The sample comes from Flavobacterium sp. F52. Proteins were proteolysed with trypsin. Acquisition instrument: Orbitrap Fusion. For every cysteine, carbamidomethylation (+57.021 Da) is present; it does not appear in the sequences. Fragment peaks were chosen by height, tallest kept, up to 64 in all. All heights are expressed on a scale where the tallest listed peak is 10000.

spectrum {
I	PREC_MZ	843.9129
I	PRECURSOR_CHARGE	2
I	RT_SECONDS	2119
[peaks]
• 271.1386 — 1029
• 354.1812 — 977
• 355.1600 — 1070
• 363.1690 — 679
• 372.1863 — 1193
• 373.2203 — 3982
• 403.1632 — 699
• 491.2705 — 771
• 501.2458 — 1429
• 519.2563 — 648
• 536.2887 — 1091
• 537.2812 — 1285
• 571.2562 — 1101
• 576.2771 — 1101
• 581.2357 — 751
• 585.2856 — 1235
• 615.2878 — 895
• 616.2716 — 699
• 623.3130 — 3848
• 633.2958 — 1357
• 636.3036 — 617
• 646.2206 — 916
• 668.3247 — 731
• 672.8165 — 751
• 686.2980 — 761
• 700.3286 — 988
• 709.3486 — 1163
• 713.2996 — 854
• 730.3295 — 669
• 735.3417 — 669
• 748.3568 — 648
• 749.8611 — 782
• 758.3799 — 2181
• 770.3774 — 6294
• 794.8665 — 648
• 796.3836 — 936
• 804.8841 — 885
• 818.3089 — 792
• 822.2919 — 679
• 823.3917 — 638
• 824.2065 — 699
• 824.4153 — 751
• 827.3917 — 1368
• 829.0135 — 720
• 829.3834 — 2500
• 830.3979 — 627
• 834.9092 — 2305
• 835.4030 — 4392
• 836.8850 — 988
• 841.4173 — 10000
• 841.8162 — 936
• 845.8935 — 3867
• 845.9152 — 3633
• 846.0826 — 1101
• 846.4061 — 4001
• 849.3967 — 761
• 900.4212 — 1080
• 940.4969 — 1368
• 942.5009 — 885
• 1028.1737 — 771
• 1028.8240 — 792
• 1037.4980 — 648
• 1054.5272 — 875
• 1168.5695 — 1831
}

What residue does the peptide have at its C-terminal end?
Arginine, symbol R.

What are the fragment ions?
373.2203: y(3), 623.3130: y(5), 770.3774: y(6), 841.4173: y(7), 1054.5272: y(9), 1168.5695: y(10), 758.3799: y(13)^2+, 271.1386: b(3), 372.1863: b(4), 519.2563: b(5), 633.2958: b(6), 846.4061: b(8), 1037.4980: y(9)-NH3, 576.2771: y(10)-NH3^2+, 700.3286: y(12)-NH3^2+, 749.8611: y(13)-NH3^2+, 355.1600: b(4)-NH3, 501.2458: b(5)-H2O, 615.2878: b(6)-H2O, 616.2716: b(6)-NH3, 829.3834: b(8)-NH3, 900.4212: b(9)-NH3, 834.9092: p-H2O^2+, 835.4030: p-NH3^2+

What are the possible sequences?
GNVTFNNVAFSYPTR
Est. probability: 99%

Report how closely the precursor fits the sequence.
Referenced to the computed m/z of 843.9154, the error is -2.9 ppm.